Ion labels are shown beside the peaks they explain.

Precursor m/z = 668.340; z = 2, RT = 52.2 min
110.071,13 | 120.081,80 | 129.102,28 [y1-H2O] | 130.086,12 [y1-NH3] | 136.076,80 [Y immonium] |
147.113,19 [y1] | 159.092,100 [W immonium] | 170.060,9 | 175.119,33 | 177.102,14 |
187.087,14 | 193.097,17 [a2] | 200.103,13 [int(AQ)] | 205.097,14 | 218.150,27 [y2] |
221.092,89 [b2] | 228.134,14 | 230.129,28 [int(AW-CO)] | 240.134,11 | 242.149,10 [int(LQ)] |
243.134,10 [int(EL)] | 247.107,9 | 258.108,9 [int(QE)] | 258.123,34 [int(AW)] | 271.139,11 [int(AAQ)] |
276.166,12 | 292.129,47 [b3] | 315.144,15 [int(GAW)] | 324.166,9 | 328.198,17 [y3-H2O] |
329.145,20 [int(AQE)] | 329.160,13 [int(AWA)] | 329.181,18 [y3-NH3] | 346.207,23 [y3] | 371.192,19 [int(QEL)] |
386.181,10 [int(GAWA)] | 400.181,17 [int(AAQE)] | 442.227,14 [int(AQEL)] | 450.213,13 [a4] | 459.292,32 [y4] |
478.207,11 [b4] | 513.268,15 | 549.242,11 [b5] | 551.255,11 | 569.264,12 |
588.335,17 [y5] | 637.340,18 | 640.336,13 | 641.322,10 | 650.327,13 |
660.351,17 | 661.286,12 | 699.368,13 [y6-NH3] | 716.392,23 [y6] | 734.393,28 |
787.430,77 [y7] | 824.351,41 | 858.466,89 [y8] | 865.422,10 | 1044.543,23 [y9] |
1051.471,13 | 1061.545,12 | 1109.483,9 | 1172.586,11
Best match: YGAWAAQELQAK, 0.99
Elemental formula: C61H90N16O18
Calculated monoisotopic mass: 1334.6619 Da
Intensity explained: 68%
Species: Homo sapiens

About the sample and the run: The sample material stems from Homo sapiens. Ion dissociation was performed by HCD.